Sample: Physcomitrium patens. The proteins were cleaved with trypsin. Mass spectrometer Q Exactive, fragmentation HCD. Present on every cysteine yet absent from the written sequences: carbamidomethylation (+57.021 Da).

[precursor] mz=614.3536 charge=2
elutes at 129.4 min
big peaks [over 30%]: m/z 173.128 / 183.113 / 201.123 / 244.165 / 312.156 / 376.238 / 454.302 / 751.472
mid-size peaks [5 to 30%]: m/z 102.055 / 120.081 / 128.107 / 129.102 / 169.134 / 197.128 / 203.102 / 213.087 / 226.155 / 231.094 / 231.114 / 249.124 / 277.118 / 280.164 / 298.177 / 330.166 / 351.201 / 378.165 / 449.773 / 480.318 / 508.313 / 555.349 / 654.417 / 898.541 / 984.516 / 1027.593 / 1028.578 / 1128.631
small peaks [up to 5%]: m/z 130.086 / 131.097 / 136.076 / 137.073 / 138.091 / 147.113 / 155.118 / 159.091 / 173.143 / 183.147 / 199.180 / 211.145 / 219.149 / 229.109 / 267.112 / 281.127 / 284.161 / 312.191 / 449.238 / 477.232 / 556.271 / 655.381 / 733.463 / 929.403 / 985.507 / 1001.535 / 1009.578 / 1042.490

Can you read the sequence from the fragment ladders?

Taking the precursor at m/z 614.3536 with its charge of 2+, we get a neutral mass of 1226.693 Da.

The y ladder begins at 19.018 (water plus a proton) and is read from the C-terminus:
y1 147.113: +128.095 = K
y2 244.165: +97.052 = P
y4 454.302: +210.137 = a gap that fits L/I + P (order open)
y5 555.349: +101.047 = T
y6 654.417: +99.068 = V
y7 751.472: +97.055 = P
y8 898.541: +147.069 = F
y10 1128.631: +230.090 = a gap that fits E + T, or M + V (order open)
Delta (MH+ - last y): 99.07 = V

b series | from N-terminus | start H+ (1.007):
b2 201.123: +200.116 = a gap that fits L/I + S, or T + V (order open)
b3 330.166: +129.043 = E
b4 477.232: +147.066 = F

The complement of y 1128.631 lies 101.05 from b 201.123: T

The steps fix VTEFPVT[210.137]PK, where a mass stands for residues that they leave open.

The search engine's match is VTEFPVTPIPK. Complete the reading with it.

PI accounts for the 210.137 gap (calc. 210.137).
Total: 1226.691 Da calculated, 1226.693 Da from the precursor.

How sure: 99%
Assigned peaks:
ion	m/z
immonium E	102.055
immonium F	120.081
y1-18	129.102
y1-17	130.086
y1	147.113
internal PV-28	169.134
a2	173.128
b2-18	183.113
internal PI-28	183.147
internal PV	197.128
b2	201.123
internal PI	211.145
y2-18	226.155
y2	244.165
internal EF-28	249.124
internal EF	277.118
internal PVT-18	280.164
internal PVT	298.177
b3-18	312.156
internal TPI	312.191
b3	330.166
y7^2+	376.238
internal TEF	378.165
a4	449.238
y8^2+	449.773
y4	454.302
b4	477.232
internal PVTPI	508.313
y5	555.349
b5-18	556.271
y6	654.417
y7-18	733.463
y7	751.472
y8	898.541
y9-18	1009.578
y10	1128.631